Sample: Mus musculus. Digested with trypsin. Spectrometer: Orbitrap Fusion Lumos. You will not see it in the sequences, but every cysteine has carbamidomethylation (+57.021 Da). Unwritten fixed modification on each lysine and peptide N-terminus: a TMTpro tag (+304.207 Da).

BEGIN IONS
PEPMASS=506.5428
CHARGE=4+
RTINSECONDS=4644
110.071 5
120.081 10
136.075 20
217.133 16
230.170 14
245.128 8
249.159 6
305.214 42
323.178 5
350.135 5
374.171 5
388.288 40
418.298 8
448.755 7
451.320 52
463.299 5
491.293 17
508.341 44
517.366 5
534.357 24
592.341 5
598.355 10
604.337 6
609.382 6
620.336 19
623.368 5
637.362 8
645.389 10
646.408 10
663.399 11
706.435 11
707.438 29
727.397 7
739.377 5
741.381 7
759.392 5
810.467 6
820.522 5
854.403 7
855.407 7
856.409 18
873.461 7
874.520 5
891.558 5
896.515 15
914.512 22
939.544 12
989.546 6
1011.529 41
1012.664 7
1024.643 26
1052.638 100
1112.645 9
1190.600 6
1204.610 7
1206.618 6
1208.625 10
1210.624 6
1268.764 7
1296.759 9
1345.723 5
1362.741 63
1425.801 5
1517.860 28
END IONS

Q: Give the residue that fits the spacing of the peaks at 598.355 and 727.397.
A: The gap is 129.042, which matches glutamate (E), residue mass 129.043.

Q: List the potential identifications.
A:
  WEKPFEM[Oxidation]K | 0.99

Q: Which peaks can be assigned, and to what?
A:
120.081 → F immonium
305.214 → whole tag
374.171 → internal-PFE
451.320 → y(1)
463.299 → a(1)
491.293 → b(1)
534.357 → y(2)-64
592.341 → a(2)
598.355 → y(2)
620.336 → b(2)
663.399 → y(3)-64
727.397 → y(3)
810.467 → y(4)-64
1024.643 → a(3)
1052.638 → b(3)
1268.764 → a(5)
1296.759 → b(5)
1425.801 → b(6)

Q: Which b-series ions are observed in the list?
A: b1, b2, b3, b5 and b6.

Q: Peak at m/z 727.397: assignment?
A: The m/z 727.397 peak is y(3), meaning the last 3 residues (EMK), charge 1+.

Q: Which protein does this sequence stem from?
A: Alpha-1-antiproteinase (SERPINA1, P34955, Bos taurus), residues 216 to 223.